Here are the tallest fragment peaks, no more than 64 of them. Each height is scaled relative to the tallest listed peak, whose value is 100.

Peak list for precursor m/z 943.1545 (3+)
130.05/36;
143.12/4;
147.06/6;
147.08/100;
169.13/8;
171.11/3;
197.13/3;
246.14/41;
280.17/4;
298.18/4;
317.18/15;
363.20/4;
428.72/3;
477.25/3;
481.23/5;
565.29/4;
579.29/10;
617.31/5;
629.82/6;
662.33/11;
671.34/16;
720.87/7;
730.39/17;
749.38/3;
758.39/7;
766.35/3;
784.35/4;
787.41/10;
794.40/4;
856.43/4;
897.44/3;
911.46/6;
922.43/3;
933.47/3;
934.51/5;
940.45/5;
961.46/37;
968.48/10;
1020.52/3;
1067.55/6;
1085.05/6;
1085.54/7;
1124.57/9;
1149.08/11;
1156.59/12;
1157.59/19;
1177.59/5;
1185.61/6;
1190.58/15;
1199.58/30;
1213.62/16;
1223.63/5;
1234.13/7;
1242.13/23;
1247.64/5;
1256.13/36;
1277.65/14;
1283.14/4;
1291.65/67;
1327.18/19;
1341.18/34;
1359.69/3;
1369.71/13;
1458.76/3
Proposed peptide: RMSELIGC(+71.04)PVTTVGVGPDREQTIAVQ
Confidence in the match: strong
Runners-up: none
PTMs: propionamide on C8; Chemical formula: C119H203N35O40S2; Mass error: +1.7 ppm; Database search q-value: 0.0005; Protein match: Adenylosuccinate synthetase (purA, B2UPQ6); Protein positions: 398-423; Organism: Akkermansia muciniphila; Observed mass: 2826.442 Da; Order not shown by the fragments: R1-L5, P9-V10, P17-R19
Ion assignments:
130.05 y1-NH3+
143.12 int IG-CO
147.08 y1+
169.13 int PV-CO
171.11 int IG
197.13 int PV
246.14 y2+
280.17 int PVT-H2O
298.18 int PVT
317.18 y3+
481.23 b8++
579.29 b10++
617.31 b5+
629.82 b11++
671.34 b12-H2O++
720.87 b13-H2O++
730.39 b6+
749.38 b14-H2O++
758.39 b14++
787.41 b7+
933.47 b18-H2O++
961.46 b8+
1020.52 b19++
1085.05 b20++
1149.08 b21++
1156.59 y10+
1157.59 b10+
1190.58 b22-H2O++
1199.58 b22++
1213.62 y11+
1247.64 b23-NH3++
1256.13 b23++
1283.14 b24-NH3++
1291.65 b24++
1327.18 y25-H2O++
1341.18 b25++
1359.69 b12+
1369.71 y13+
1458.76 b13+

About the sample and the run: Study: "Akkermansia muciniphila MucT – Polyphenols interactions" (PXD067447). Sample source (organism): Akkermansia muciniphila ATCC BAA-835. Digestion: trypsin. Mass spectrometer Orbitrap Exploris 480, fragmentation HCD.